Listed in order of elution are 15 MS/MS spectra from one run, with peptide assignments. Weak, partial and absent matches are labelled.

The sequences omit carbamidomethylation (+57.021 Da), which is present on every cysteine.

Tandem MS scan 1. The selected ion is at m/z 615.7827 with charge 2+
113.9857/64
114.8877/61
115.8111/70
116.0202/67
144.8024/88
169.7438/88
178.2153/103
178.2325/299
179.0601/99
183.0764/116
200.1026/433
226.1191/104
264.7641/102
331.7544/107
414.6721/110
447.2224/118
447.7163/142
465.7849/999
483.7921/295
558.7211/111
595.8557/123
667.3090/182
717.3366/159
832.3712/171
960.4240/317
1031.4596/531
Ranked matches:
- AQAGAN(+0.98)TRPCPS 85%
Fragment matches: 717.3366 (y6), 832.3712 (y7), 960.4240 (y9), 1031.4596 (y10), 200.1026 (b2), 183.0764 (b2-NH3)

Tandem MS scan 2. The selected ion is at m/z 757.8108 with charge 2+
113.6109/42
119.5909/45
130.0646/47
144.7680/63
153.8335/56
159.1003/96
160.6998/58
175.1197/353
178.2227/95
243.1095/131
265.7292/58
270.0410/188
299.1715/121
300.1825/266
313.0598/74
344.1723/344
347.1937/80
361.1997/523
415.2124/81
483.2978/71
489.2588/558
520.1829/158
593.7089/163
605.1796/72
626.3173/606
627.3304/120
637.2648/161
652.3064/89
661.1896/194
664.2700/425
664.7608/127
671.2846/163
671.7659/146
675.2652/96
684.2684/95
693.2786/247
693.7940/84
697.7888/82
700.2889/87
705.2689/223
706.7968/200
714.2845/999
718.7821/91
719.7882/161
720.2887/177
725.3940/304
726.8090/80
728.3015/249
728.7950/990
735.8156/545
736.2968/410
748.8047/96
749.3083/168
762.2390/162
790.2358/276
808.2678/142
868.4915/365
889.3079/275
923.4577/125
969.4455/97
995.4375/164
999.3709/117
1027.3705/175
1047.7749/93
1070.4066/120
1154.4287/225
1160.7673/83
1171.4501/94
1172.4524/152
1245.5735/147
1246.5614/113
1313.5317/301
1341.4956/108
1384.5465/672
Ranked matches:
- NQLHDEVHQWR with an iron(III) ion in place of three protons (+52.911 Da); the site is not settled 90%
Fragment matches: 175.1197 (y1), 361.1997 (y2), 489.2588 (y3), 626.3173 (y4), 725.3940 (y5), 243.1095 (b2), 661.1896 (b5), 790.2358 (b6), 889.3079 (b7), 1154.4287 (b9), 344.1723 (y2-NH3), 762.2390 (a6), 748.8047 (p-H2O++), 749.3083 (p-H2O++ 13C)

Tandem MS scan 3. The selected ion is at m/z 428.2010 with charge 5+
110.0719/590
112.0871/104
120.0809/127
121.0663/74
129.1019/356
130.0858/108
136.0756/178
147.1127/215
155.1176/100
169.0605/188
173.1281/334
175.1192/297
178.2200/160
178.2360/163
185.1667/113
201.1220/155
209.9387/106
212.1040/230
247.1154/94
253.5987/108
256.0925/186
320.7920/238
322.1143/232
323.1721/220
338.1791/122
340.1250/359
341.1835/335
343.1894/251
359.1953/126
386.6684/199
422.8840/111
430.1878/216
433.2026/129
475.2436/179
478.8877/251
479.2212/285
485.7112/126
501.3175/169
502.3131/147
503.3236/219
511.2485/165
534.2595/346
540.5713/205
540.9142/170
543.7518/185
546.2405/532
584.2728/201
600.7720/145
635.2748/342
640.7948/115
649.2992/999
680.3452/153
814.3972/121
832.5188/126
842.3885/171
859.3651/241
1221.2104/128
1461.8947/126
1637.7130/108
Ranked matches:
- EGSLLSDHPNVQSHCHYR picked at isotope +1 99%
Fragment matches: 175.1192 (y1), 338.1791 (y2), 475.2436 (y3), 635.2748 (y4), 386.6684 (y5++), 859.3651 (y6), 430.1878 (y6++), 543.7518 (y8++), 600.7720 (y9++), 649.2992 (y10++), 433.2026 (y10+++), 478.8877 (y11+++), 546.2405 (y13+++), 169.0605 (b2-H2O), 256.0925 (b3-H2O), 173.1281 (internal-SL-CO), 201.1220 (internal-SL), 212.1040 (internal-PN), 322.1143 (internal-SDH-H2O), 340.1250 (internal-SDH), 110.0719 (imm H), 112.0871 (imm R-NH3), 136.0756 (imm Y), 479.2212 (y11+++ 13C)

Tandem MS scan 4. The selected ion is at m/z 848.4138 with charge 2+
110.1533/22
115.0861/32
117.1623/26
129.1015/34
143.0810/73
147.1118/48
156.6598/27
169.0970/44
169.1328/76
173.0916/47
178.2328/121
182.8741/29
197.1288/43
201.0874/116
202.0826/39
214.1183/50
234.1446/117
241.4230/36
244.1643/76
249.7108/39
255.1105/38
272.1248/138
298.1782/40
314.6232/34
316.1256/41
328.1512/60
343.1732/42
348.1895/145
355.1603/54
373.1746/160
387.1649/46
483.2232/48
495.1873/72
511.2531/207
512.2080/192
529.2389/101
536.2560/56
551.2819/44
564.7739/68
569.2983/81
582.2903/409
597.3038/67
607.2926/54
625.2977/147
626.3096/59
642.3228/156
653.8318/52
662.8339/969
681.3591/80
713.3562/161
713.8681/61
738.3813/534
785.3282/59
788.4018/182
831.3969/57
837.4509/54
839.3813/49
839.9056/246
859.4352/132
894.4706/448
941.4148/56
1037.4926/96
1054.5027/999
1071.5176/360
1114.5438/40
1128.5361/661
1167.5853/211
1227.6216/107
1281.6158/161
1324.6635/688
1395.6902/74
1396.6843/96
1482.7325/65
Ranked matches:
- AAASNNICGVGVAYNSK 99%
Fragment matches: 147.1118 (y1), 234.1446 (y2), 348.1895 (y3), 511.2531 (y4), 582.2903 (y5), 681.3591 (y6), 738.3813 (y7), 837.4509 (y8), 894.4706 (y9), 1054.5027 (y10), 1167.5853 (y11), 143.0810 (b2), 214.1183 (b3), 529.2389 (b6), 642.3228 (b7), 1114.5438 (b12), 129.1015 (y1-H2O), 512.2080 (b6-NH3), 625.2977 (b7-NH3), 785.3282 (b8-NH3), 941.4148 (b10-NH3), 115.0861 (a2), 839.9056 (p-NH3++), 202.0826 (internal-SN), 316.1256 (internal-SNN), 387.1649 (internal-ASNN)

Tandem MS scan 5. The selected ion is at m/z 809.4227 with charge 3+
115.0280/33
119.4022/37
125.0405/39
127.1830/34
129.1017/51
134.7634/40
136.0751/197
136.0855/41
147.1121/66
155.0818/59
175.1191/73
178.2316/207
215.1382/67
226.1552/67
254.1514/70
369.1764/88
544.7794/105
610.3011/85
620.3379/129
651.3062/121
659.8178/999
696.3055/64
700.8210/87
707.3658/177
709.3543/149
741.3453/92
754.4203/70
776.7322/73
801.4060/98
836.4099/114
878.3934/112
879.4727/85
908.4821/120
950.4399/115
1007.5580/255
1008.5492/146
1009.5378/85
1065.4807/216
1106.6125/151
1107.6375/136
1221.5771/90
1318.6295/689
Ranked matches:
- ELVQVQGPGVVPGVDNESASSSIR picked at isotope +2 90%
Fragment matches: 175.1191 (y1), 620.3379 (y6), 707.3658 (y7), 836.4099 (y8), 950.4399 (y9), 1065.4807 (y10), 1221.5771 (y12), 1318.6295 (y13), 659.8178 (y13++), 709.3543 (y14++), 754.4203 (b7), 908.4821 (b9), 1007.5580 (b10), 1106.6125 (b11), 651.3062 (y13-NH3++), 215.1382 (a2), 155.0818 (internal-GP), 254.1514 (internal-PGV), 369.1764 (internal-PGVD)

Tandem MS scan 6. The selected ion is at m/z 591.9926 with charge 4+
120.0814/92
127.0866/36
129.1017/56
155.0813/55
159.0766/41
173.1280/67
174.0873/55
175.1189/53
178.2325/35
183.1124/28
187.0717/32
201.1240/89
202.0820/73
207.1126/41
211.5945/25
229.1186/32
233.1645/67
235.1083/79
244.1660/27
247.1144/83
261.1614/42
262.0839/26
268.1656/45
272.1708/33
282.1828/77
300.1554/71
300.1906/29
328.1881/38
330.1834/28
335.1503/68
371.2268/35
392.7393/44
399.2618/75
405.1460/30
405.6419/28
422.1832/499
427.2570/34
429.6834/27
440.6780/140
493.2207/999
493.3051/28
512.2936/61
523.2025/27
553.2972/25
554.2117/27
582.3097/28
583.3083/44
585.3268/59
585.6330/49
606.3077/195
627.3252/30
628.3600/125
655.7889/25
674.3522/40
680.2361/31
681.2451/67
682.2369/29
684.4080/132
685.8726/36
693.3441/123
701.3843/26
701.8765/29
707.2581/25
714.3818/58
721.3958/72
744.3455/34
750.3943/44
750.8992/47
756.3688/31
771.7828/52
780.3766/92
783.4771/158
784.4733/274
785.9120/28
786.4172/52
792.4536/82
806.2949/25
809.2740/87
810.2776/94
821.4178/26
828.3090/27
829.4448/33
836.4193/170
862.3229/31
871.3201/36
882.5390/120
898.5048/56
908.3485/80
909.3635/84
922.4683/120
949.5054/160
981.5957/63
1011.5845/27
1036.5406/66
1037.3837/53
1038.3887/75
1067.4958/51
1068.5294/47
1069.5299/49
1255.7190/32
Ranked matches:
- GPIMLDEVECTGTESSLASCR, carrying an iron(III) ion in place of three protons (+52.911 Da) at an undetermined site 90%
Fragment matches: 175.1189 (y1), 335.1503 (y2), 422.1832 (y3), 211.5945 (y3++), 493.2207 (y4), 247.1144 (y4++), 606.3077 (y5), 693.3441 (y6), 780.3766 (y7), 1067.4958 (y10), 155.0813 (b2), 268.1656 (b3), 512.2936 (b5), 680.2361 (b6), 809.2740 (b7), 908.3485 (b8), 1037.3837 (b9), 655.7889 (y12-H2O++), 127.0866 (a2)

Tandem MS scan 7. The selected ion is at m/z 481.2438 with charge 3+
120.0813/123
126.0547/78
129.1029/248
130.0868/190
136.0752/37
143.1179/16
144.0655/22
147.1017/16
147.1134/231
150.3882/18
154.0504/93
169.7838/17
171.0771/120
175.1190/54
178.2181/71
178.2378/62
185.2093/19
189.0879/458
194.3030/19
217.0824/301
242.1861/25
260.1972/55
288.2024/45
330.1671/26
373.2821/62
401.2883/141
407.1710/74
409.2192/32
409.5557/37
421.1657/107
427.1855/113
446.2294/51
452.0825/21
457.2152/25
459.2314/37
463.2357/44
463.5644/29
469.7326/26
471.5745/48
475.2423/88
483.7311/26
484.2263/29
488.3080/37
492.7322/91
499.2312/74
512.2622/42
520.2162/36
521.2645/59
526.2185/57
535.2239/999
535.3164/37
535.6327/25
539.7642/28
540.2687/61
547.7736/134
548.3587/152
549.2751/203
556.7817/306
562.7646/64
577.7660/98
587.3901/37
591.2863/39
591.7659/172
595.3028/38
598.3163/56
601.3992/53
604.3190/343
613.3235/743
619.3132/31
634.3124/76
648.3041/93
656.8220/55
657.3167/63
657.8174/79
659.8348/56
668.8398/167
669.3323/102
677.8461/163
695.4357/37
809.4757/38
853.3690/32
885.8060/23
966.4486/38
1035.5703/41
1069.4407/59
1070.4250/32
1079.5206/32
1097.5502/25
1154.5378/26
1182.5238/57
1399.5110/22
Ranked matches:
- SELAVSSELDLLK with a calcium ion in place of two protons (+37.947 Da); the site is not settled 90%
Fragment matches: 147.1134 (y1), 260.1972 (y2), 373.2821 (y3), 488.3080 (y4), 601.3992 (y5), 521.2645 (y9++), 556.7817 (y10++), 613.3235 (y11++), 409.2192 (y11+++), 677.8461 (y12++), 217.0824 (b2), 330.1671 (b3), 1069.4407 (b10), 1182.5238 (b11), 129.1029 (y1-H2O), 130.0868 (y1-NH3), 242.1861 (y2-H2O), 512.2622 (y9-H2O++), 547.7736 (y10-H2O++), 604.3190 (y11-H2O++), 668.8398 (y12-H2O++), 669.3323 (y12-NH3++), 189.0879 (a2), 475.2423 (p-H2O+++), 409.5557 (y11+++ 13C)

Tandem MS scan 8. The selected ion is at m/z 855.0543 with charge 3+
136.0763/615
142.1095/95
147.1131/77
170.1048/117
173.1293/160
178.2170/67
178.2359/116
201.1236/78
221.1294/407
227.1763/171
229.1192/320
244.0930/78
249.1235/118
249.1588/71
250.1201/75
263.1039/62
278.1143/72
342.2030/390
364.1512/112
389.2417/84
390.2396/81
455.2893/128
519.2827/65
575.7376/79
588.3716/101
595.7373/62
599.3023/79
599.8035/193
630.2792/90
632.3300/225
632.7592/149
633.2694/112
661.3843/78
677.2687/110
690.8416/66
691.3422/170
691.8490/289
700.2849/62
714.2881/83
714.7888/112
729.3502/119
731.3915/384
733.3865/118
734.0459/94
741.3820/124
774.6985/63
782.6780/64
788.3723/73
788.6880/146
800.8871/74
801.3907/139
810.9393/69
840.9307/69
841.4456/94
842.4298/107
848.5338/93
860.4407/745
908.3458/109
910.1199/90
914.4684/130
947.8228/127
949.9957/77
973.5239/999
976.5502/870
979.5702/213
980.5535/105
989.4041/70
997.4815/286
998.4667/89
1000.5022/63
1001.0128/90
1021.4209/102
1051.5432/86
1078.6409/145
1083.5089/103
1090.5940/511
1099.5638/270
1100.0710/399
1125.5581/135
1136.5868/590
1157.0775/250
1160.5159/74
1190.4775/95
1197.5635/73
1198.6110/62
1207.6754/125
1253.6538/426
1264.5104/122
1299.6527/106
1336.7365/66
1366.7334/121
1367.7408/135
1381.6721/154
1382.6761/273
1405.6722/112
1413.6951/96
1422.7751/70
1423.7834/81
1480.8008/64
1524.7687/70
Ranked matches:
- SIPTVNENLENYYLEVNELEK and an iron(III) ion in place of three protons (+52.911 Da), position not fixed by the fragments 90%
Fragment matches: 147.1131 (y1), 389.2417 (y3), 632.3300 (y5), 731.3915 (y6), 860.4407 (y7), 973.5239 (y8), 1136.5868 (y9), 1299.6527 (y10), 1413.6951 (y11), 201.1236 (b2), 908.3458 (b8), 1021.4209 (b9), 1264.5104 (b11), 842.4298 (y7-H2O), 173.1293 (a2), 342.2030 (internal-LEV), 136.0763 (imm Y)

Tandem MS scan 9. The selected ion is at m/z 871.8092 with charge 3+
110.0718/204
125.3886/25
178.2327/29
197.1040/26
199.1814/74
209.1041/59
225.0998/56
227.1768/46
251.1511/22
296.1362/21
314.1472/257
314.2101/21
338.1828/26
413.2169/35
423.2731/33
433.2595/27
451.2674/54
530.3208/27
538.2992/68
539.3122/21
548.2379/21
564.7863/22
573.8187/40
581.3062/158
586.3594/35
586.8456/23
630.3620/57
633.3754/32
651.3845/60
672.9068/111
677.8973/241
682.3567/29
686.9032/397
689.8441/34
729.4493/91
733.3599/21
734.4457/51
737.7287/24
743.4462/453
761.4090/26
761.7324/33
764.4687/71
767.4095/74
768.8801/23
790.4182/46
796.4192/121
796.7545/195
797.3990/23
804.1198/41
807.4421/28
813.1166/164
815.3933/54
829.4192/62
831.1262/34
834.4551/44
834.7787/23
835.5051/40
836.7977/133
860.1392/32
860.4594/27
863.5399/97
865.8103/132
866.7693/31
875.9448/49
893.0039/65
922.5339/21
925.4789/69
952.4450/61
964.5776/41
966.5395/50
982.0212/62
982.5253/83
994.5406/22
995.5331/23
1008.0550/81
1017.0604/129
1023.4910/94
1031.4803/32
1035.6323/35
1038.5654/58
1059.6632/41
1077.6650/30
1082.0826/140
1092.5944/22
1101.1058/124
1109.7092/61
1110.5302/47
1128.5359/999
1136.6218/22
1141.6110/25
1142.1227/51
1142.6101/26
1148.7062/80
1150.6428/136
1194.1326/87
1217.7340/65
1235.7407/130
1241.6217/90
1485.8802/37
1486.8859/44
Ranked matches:
- LLSHSLLVTLASHLPSDFTPAVHAS 99%
Fragment matches: 314.1472 (y3), 413.2169 (y4), 581.3062 (y6), 682.3567 (y7), 829.4192 (y8), 1031.4803 (y10), 1128.5359 (y11), 1241.6217 (y12), 689.8441 (y13++), 733.3599 (y14++), 768.8801 (y15++), 875.9448 (y17++), 925.4789 (y18++), 982.0212 (y19++), 1038.5654 (y20++), 1082.0826 (y21++), 767.4095 (y22+++), 1194.1326 (y23++), 796.4192 (y23+++), 227.1768 (b2), 314.2101 (b3), 451.2674 (b4), 538.2992 (b5), 651.3845 (b6), 764.4687 (b7), 863.5399 (b8), 964.5776 (b9), 1077.6650 (b10), 1148.7062 (b11), 1235.7407 (b12), 686.9032 (b13++), 1485.8802 (b14), 743.4462 (b14++), 893.0039 (b17++), 966.5395 (b18++), 1017.0604 (b19++), 1101.1058 (b21++), 1150.6428 (b22++), 296.1362 (y3-H2O), 1110.5302 (y11-H2O), 433.2595 (b4-H2O), 633.3754 (b6-H2O), 1059.6632 (b10-H2O), 1217.7340 (b12-H2O), 677.8973 (b13-H2O++), 734.4457 (b14-H2O++), 1008.0550 (b19-H2O++), 199.1814 (a2), 423.2731 (a4), 865.8103 (p-H2O+++), 197.1040 (internal-SH-CO), 209.1041 (internal-HA), 225.0998 (internal-SH), 251.1511 (internal-HL), 338.1828 (internal-LSH), 548.2379 (internal-PSDFT), 110.0718 (imm H), 796.7545 (y23+++ 13C), 982.5253 (y19++ 13C), 1486.8859 (b14 13C)

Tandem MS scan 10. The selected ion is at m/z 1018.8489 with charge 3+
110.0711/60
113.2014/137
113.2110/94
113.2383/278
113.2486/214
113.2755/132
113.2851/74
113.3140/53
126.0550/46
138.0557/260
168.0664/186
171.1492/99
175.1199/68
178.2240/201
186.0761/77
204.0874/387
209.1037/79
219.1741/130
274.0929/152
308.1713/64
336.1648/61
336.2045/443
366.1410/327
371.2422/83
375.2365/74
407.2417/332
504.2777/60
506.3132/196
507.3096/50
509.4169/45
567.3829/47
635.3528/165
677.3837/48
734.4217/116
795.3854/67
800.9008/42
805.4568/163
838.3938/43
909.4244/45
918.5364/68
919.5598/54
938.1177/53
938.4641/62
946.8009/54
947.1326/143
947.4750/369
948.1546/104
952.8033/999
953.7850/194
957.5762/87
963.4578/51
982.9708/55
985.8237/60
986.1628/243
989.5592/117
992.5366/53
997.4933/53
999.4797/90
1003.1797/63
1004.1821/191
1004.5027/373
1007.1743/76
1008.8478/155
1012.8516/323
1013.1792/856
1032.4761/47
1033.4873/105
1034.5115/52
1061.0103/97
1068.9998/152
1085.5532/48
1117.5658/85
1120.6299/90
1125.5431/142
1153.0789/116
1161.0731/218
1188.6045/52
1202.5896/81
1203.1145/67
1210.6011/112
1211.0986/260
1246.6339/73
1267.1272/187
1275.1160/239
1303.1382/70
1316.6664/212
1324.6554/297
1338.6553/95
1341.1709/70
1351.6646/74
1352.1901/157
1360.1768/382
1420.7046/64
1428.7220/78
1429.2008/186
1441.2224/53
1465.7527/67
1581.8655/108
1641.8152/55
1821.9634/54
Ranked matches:
- VVHAVEVALATFNAESNGSYLQLVEISR with a calcium ion in place of two protons (+37.947 Da); the site is not settled 90%
Fragment matches: 175.1199 (y1), 375.2365 (y3), 504.2777 (y4), 957.5762 (y8), 1120.6299 (y9), 1465.7527 (y13), 909.4244 (y16++), 982.9708 (y17++), 1033.4873 (y18++), 1068.9998 (y19++), 1125.5431 (y20++), 1161.0731 (y21++), 1210.6011 (y22++), 1275.1160 (y23++), 1324.6554 (y24++), 1360.1768 (y25++), 1428.7220 (y26++), 952.8033 (y26+++), 985.8237 (y27+++), 336.2045 (b3), 407.2417 (b4), 506.3132 (b5), 635.3528 (b6), 734.4217 (b7), 805.4568 (b8), 918.5364 (b9), 989.5592 (b10), 795.3854 (b15++), 1351.6646 (y25-NH3++), 1267.1272 (b24-H2O++), 171.1492 (a2), 1012.8516 (p-H2O+++), 1013.1792 (p-NH3+++), 308.1713 (internal-VHA), 110.0711 (imm H), 1211.0986 (y22++ 13C)

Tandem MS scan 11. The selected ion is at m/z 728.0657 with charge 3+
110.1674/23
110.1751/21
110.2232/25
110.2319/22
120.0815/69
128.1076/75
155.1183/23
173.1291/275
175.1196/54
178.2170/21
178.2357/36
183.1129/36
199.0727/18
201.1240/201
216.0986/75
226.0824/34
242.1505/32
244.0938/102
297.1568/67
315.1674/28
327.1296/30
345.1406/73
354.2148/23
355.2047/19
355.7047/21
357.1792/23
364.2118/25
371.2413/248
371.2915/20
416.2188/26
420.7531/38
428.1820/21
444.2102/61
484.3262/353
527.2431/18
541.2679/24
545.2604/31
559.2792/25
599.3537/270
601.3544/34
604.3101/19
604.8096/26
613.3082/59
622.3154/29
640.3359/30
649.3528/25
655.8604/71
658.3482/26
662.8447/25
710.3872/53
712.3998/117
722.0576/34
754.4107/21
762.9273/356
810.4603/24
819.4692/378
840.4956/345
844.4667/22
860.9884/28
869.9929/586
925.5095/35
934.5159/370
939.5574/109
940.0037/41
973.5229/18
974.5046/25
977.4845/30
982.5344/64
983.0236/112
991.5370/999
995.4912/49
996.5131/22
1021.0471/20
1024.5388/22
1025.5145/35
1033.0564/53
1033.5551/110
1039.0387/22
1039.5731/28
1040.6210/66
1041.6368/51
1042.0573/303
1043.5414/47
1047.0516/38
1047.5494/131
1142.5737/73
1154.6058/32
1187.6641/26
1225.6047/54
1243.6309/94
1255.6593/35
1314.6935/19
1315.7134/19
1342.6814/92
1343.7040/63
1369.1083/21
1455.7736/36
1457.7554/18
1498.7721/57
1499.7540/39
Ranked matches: not identified

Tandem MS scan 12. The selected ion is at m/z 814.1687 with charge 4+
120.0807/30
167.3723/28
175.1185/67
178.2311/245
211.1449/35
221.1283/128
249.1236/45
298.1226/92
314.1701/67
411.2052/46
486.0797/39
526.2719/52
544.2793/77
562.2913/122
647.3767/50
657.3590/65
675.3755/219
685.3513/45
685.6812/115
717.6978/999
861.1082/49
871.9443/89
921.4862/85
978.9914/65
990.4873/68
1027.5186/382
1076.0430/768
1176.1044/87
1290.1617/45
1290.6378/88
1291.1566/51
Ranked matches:
- TFLEAIPMSLPPDVEFNRPFLCILYDR 90%
Fragment matches: 175.1185 (y1), 871.9443 (y13++), 921.4862 (y14++), 978.9914 (y15++), 1027.5186 (y16++), 685.3513 (y16+++), 1076.0430 (y17++), 717.6978 (y17+++), 1176.1044 (y19++), 1290.1617 (y21++), 249.1236 (b2), 562.2913 (b5), 675.3755 (b6), 411.2052 (y6-H2O++), 544.2793 (b5-H2O), 657.3590 (b6-H2O), 221.1283 (a2), 647.3767 (a6), 211.1449 (internal-IP), 526.2719 (internal-PMSLP), 120.0807 (imm F)

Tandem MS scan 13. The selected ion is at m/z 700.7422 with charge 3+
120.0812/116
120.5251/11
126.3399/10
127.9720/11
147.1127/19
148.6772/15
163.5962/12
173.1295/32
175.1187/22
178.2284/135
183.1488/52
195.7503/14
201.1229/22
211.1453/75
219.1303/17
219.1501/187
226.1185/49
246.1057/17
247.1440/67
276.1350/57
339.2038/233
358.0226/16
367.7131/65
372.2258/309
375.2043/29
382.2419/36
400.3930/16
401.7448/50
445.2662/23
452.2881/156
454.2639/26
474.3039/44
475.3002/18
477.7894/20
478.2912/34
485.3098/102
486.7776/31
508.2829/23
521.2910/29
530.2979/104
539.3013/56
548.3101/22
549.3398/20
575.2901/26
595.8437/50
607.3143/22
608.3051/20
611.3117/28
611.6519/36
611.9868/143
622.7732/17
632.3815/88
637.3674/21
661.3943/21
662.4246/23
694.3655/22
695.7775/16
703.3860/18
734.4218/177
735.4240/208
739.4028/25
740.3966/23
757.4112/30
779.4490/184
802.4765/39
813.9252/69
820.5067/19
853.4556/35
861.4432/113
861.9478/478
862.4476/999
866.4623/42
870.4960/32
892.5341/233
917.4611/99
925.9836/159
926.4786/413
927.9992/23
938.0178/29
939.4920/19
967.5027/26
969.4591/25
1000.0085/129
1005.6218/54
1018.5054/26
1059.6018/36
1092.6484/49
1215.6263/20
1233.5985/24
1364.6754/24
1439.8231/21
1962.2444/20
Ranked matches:
- (+26.02)-IAQLPLTGSTSIIFFLPQK 90%
Fragment matches: 147.1127 (y1), 372.2258 (y3), 485.3098 (y4), 632.3815 (y5), 779.4490 (y6), 892.5341 (y7), 1005.6218 (y8), 1092.6484 (y9), 211.1453 (b2), 339.2038 (b3), 452.2881 (b4), 549.3398 (b5), 662.4246 (b6), 802.4765 (b8-H2O), 183.1488 (a2), 120.0812 (imm F)

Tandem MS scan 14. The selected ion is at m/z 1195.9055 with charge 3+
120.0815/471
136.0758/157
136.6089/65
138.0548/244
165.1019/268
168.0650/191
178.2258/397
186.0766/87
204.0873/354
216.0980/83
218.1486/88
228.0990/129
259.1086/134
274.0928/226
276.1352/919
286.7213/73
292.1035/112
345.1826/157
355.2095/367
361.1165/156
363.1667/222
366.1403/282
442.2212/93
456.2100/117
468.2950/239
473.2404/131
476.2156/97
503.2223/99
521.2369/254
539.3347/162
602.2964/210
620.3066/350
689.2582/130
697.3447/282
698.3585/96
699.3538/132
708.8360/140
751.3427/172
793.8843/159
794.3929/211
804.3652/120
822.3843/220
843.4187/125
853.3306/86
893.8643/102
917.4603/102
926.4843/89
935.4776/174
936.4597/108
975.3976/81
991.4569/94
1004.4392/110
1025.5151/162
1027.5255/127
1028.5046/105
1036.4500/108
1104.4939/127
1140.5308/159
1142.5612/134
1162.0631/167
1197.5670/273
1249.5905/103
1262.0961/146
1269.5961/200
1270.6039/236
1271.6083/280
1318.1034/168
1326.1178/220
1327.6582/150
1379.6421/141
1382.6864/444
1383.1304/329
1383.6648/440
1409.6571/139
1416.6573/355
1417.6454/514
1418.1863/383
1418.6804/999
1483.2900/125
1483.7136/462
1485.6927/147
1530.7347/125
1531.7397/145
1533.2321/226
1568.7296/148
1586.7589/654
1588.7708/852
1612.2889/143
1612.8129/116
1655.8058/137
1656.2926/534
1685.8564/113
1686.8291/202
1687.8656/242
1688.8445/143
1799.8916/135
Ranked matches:
- FQSSAVM(+15.99)ALQ(-17.03)EACEAYLVGLFEDTNLCAIHAK 35%
Fragment matches: 218.1486 (y2), 355.2095 (y3), 468.2950 (y4), 539.3347 (y5), 699.3538 (y6), 926.4843 (y8), 1027.5255 (y9), 1142.5612 (y10), 1271.6083 (y11), 1418.6804 (y12), 1531.7397 (y13), 1588.7708 (y14), 1687.8656 (y15), 1318.1034 (y23++), 1483.7136 (y26++), 1533.2321 (y27++), 1568.7296 (y28++), 1612.2889 (y29++), 1655.8058 (y30++), 276.1352 (b2), 363.1667 (b3), 521.2369 (b5), 620.3066 (b6), 259.1086 (b2-NH3), 503.2223 (b5-H2O), 602.2964 (b6-H2O), 361.1165 (internal-EAC), 120.0815 (imm F), 136.0758 (imm Y)

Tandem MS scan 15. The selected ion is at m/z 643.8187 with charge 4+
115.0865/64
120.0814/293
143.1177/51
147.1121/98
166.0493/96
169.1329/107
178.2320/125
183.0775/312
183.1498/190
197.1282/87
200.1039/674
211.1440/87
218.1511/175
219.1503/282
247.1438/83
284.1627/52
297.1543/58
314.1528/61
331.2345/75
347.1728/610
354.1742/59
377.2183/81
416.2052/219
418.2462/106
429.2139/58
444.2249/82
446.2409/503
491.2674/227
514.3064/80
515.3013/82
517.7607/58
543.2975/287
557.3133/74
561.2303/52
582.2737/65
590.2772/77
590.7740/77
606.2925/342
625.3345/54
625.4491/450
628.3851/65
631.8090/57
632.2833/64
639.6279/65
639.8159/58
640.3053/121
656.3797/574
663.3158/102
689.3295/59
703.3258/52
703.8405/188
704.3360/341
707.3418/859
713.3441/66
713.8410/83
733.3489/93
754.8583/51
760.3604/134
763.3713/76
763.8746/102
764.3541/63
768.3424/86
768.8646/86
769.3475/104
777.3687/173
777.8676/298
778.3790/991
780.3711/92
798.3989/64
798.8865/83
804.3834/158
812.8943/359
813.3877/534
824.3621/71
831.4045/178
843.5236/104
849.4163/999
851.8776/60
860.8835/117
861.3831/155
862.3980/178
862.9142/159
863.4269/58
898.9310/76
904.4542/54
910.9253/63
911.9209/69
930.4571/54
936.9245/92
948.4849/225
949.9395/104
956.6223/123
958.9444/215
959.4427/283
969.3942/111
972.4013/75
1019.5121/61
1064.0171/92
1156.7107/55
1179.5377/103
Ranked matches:
- AQFVPLPVSVSVEFAVAATDCIAK, carrying an iron(III) ion in place of three protons (+52.911 Da) at an undetermined site 90%
Fragment matches: 147.1121 (y1), 218.1511 (y2), 331.2345 (y3), 491.2674 (y4), 606.2925 (y5), 707.3418 (y6), 354.1742 (y6++), 778.3790 (y7), 849.4163 (y8), 948.4849 (y9), 1019.5121 (y10), 860.8835 (y16++), 958.9444 (y18++), 1064.0171 (y20++), 200.1039 (b2), 347.1728 (b3), 446.2409 (b4), 543.2975 (b5), 656.3797 (b6), 689.3295 (y6-H2O), 760.3604 (y7-H2O), 831.4045 (y8-H2O), 416.2052 (y8-H2O++), 851.8776 (y16-H2O++), 949.9395 (y18-H2O++), 183.0775 (b2-NH3), 429.2139 (b4-NH3), 418.2462 (a4), 515.3013 (a5), 628.3851 (a6), 169.1329 (internal-VP-CO), 183.1498 (internal-PL-CO), 197.1282 (internal-VP), 211.1440 (internal-PL), 219.1503 (internal-FV-CO), 247.1438 (internal-FV), 284.1627 (internal-PVS), 120.0814 (imm F), 861.3831 (y16++ 13C), 959.4427 (y18++ 13C)

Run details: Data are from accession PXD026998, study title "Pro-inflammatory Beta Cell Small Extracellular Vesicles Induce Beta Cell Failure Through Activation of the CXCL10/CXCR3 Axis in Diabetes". Sample source (organism): Mus musculus. Sample details: strain: MIN6; material: small extracellular vesicles from beta cells. Protease used: trypsin. Note that the data were acquired on Orbitrap Fusion Lumos with HCD fragmentation.